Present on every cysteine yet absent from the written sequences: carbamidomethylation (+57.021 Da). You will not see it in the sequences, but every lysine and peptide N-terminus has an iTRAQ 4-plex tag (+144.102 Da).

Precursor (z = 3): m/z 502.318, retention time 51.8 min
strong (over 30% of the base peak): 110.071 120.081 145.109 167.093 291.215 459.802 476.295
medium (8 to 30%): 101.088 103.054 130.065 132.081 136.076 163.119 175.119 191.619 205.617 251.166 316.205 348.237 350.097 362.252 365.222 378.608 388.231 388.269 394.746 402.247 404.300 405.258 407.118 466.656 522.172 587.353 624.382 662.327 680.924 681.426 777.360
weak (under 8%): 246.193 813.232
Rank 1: LTLDIQNKK (fairly high)
Mods: only the fixed ones
Monoisotopic mass: 1503.9350 Da
Share of listed intensity explained: 30%
Bond coverage: 3 of 8
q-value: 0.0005
Protein: Apolipoprotein B-100 (APOB, P04114)
Observed mass: 1503.932 Da
Order not shown by the fragments: T2-D4, I5-K8
Interpreted peaks:
145.11 cleaved tag
291.22 y1
394.75 y4-NH3++
459.80 y5++
587.35 b4
624.38 y8++

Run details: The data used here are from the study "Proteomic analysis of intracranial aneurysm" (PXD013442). The sample was sourced from Homo sapiens. Conditions of this sample: material: brain vessel tissue; groups in itraq mix: control and three intracranial aneurysm subgroups (pooled). Cleavage enzyme: trypsin. Peptides were fragmented with HCD and the spectra were recorded on LTQ Orbitrap.